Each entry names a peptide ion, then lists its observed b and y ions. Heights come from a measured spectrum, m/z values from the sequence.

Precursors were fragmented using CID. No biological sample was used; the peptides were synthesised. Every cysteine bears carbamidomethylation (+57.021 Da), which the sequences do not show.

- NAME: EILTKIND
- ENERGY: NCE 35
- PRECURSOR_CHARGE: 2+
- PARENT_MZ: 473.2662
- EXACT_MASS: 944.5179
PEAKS
(134.045,2) = y1,(243.134,28) = b2,
(245.137,2) = y4^2+,(248.088,46) = y2,
(293.184,2) = b5^2+,(295.661,2) = y5^2+,
(349.726,4) = b6^2+,(352.203,80) = y6^2+,
(356.218,10) = b3,(361.172,20) = y3,
(406.747,30) = b7^2+,(408.745,6) = y7^2+,
(457.266,17) = b4,(489.267,84) = y4,
(585.361,4) = b5,(590.314,100) = y5,
(698.445,4) = b6,(703.398,71) = y6,
(812.488,4) = b7

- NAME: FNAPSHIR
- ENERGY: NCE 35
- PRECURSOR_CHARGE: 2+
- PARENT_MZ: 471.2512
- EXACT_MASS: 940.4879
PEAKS
(175.119,27) = y1,(262.119,59) = b2,
(288.203,11) = y2,(305.177,10) = y5^2+,
(333.156,33) = b3,(340.696,25) = y6^2+,
(384.195,3) = b7^2+,(397.717,13) = y7^2+,
(425.262,6) = y3,(430.208,5) = b4,
(512.294,5) = y4,(517.241,2) = b5,
(609.347,100) = y5,(654.299,6) = b6,
(680.384,46) = y6,(767.383,11) = b7,
(794.427,3) = y7

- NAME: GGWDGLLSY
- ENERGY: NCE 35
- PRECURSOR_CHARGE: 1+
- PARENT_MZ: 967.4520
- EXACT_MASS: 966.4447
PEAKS
(301.130,1) = b3,(382.197,3) = y3,
(416.156,8) = b4,(495.281,6) = y4,
(552.303,10) = y5,(586.262,33) = b6,
(667.330,5) = y6,(699.346,100) = b7,
(786.378,85) = b8,(853.409,9) = y7

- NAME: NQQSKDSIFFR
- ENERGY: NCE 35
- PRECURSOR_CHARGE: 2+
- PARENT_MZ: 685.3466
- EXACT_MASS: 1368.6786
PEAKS
(243.109,21) = b2,(322.187,15) = y2,
(371.167,23) = b3,(456.751,2) = y7^2+,
(458.199,12) = b4,(469.256,59) = y3,
(500.267,3) = y8^2+,(564.296,19) = y9^2+,
(582.340,14) = y4,(586.294,6) = b5,
(628.325,20) = y10^2+,(669.372,94) = y5,
(701.321,31) = b6,(784.399,96) = y6,
(788.353,5) = b7,(901.437,14) = b8,
(912.494,41) = y7,(999.526,100) = y8,
(1048.506,8) = b9,(1127.584,52) = y9,
(1195.574,10) = b10

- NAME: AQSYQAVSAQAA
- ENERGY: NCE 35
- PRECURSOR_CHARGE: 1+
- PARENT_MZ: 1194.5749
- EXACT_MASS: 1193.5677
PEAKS
(450.198,20) = b4,(578.257,20) = b5,
(745.384,20) = y8,(748.362,90) = b7,
(835.394,40) = b8,(906.432,100) = b9,
(908.447,20) = y9,(995.479,30) = y10,
(1034.490,80) = b10,(1105.527,70) = b11

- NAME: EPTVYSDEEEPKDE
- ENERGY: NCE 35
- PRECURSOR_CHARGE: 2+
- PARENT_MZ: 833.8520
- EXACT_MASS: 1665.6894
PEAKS
(263.087,2) = y2,(391.182,14) = y3,
(427.219,2) = b4,(488.235,100) = y4,
(495.699,2) = y8^2+,(590.282,6) = b5,
(617.278,13) = y5,(620.746,2) = y10^2+,
(670.280,3) = y11^2+,(677.314,2) = b6,
(720.804,2) = y12^2+,(746.320,9) = y6,
(760.325,6) = b13^2+,(769.331,6) = y13^2+,
(792.341,2) = b7,(875.363,8) = y7,
(921.384,2) = b8,(990.390,12) = y8,
(1050.426,3) = b9,(1077.422,56) = y9,
(1179.469,18) = b10,(1240.485,58) = y10,
(1339.554,4) = y11,(1440.601,2) = y12

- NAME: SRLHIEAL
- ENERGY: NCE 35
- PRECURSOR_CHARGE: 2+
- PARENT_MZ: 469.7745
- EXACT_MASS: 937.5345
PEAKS
(203.139,6) = y2,(244.140,2) = b2,
(304.187,5) = b5^2+,(332.182,3) = y3,
(348.208,2) = y6^2+,(357.224,2) = b3,
(368.709,49) = b6^2+,(404.227,100) = b7^2+,
(445.266,3) = y4,(494.283,17) = b4,
(582.325,1) = y5,(607.367,18) = b5,
(695.409,2) = y6,(736.410,13) = b6,
(807.447,4) = b7

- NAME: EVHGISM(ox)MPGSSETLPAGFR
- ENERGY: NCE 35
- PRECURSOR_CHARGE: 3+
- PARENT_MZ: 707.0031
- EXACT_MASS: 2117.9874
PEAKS
(274.153,6) = y5^2+,(312.161,2) = b6^2+,
(322.187,2) = y2,(330.695,2) = y6^2+,
(366.177,2) = b3,(379.209,3) = y3,
(385.679,2) = b7^2+,(423.199,2) = b4,
(450.246,4) = y4,(451.199,6) = b8^2+,
(489.256,2) = y9^2+,(499.725,2) = b9^2+,
(528.236,14) = b10^2+,(532.772,1) = y10^2+,
(536.283,7) = b5,(547.299,100) = y5,
(561.283,1) = y11^2+,(571.752,20) = b11^2+,
(609.809,51) = y12^2+,(615.268,8) = b12^2+,
(623.315,4) = b6,(660.383,25) = y6,
(675.330,21) = y13^2+,(679.789,58) = b13^2+,
(730.313,22) = b14^2+,(748.847,2) = y14^2+,
(761.430,38) = y7,(770.350,2) = b7,
(786.855,89) = b15^2+,(792.363,6) = y15^2+,
(835.382,2) = b16^2+,(848.905,2) = y16^2+,
(890.473,11) = y8,(899.411,3) = b18^2+,
(901.391,30) = b8,(977.505,15) = y9,
(1055.465,3) = b10,(1064.537,4) = y10,
(1142.497,3) = b11,(1218.611,8) = y12,
(1229.529,2) = b12,(1572.703,2) = b15

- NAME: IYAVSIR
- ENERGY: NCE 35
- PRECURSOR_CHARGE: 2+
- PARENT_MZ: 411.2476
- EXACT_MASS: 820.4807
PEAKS
(277.155,39) = b2,(288.203,1) = y2,
(348.192,12) = b3,(354.706,1) = y6^2+,
(375.235,12) = y3,(447.260,4) = b4,
(474.303,15) = y4,(545.341,100) = y5,
(708.404,8) = y6

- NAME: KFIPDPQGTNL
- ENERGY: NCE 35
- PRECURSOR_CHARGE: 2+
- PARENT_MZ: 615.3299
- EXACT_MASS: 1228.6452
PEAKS
(246.145,4) = y2,(276.171,3) = b2,
(389.255,57) = b3,(404.214,3) = y4,
(486.307,2) = b4,(492.761,2) = b9^2+,
(532.273,2) = y5,(549.783,13) = b10^2+,
(601.334,16) = b5,(629.325,22) = y6,
(744.352,2) = y7,(826.446,13) = b7,
(841.405,100) = y8,(883.467,3) = b8,
(954.489,5) = y9,(984.515,11) = b9,
(1098.558,1) = b10

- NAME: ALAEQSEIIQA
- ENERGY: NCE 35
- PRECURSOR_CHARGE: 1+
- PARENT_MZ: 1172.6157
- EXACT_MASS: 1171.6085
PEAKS
(385.208,1) = b4,(513.267,5) = b5,
(600.299,2) = b6,(660.356,2) = y6,
(729.341,17) = b7,(788.415,2) = y7,
(842.425,78) = b8,(917.457,2) = y8,
(955.509,100) = b9,(988.495,2) = y9,
(1083.568,59) = b10

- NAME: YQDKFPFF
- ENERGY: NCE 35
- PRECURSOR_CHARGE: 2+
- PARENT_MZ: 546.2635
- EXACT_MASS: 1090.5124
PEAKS
(166.086,20) = y1,(268.129,2) = b4^2+,
(292.129,27) = b2,(313.155,15) = y2,
(390.190,6) = b6^2+,(400.703,7) = y6^2+,
(407.156,10) = b3,(410.207,21) = y3,
(464.732,100) = y7^2+,(535.251,4) = b4,
(557.276,2) = y4,(682.320,17) = b5,
(685.371,4) = y5,(779.372,7) = b6,
(800.398,23) = y6,(926.441,11) = b7,
(928.456,37) = y7